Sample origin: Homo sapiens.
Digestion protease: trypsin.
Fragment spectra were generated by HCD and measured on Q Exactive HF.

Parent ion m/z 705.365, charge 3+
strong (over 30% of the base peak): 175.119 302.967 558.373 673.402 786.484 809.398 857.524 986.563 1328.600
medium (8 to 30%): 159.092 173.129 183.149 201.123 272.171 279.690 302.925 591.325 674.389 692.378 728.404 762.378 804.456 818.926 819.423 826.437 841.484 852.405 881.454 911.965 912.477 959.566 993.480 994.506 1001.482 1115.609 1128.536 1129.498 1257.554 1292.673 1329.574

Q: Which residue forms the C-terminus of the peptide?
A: Arginine [R].

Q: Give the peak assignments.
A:
| m/z | ion |
|---|---|
| 673.402 | y6 |
| 558.373 | y5 |
| 857.524 | y8 |
| 786.484 | y7 |
| 986.563 | y9 |
| 175.119 | y1 |
| 1328.600 | b10 |
| 279.690 | y5^2 |
| 852.405 | b6 |
| 762.378 | y13^2 |
| 591.325 | b4 |
| 819.423 | y14^2 13C |
| 911.965 | y15^2 |
| 1257.554 | b9 |
| 1115.609 | y10 |
| 818.926 | y14^2 |
| 159.092 | Imm-W |
| 993.480 | y16^2 |
| 1128.536 | b8 |
| 692.378 | b5 |

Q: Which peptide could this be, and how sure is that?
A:
1. KYWLTC(+57.02)FEEALDGVVKR (very strong, 99%)

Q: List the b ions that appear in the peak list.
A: b4, b5, b6, b8, b9 and b10.

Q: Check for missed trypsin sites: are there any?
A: 2, on the C-terminal side of K1 and K16.

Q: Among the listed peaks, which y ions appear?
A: y1, y5, y6, y7, y8, y9, y10, y13, y14, y15 and y16.

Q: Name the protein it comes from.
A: 4'-phosphopantetheine phosphatase (PANK4, Q9NVE7), residues 446 to 462.